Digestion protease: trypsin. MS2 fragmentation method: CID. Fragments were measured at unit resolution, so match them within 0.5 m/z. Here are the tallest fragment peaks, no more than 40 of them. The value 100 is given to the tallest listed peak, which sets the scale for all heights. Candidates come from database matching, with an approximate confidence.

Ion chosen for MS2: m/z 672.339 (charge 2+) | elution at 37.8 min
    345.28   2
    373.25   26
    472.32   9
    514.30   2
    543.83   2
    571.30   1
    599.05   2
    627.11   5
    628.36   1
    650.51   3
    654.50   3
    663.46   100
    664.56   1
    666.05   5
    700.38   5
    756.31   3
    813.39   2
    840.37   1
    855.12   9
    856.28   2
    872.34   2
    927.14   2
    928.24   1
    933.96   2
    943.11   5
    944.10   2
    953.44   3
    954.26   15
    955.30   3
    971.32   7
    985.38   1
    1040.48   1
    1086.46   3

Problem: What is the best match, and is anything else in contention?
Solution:
1) QETGDIEVVPEK - very strong, 99%

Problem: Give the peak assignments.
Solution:
373.25  y3
472.32  y4
571.30  y5
627.11  b6-NH3
663.46  prec-H2O²⁺
700.38  y6
756.31  b7-NH3
813.39  y7
855.12  b8-NH3
856.28  b8-NH3 iso1
872.34  b8
953.44  b9-H2O
954.26  b9-NH3
955.30  b9-NH3 iso1
971.32  b9
1086.46  y10

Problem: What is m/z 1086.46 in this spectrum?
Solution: m/z 1086.46 is due to y10, that is, the last 10 residues (TGDIEVVPEK), charge 1+.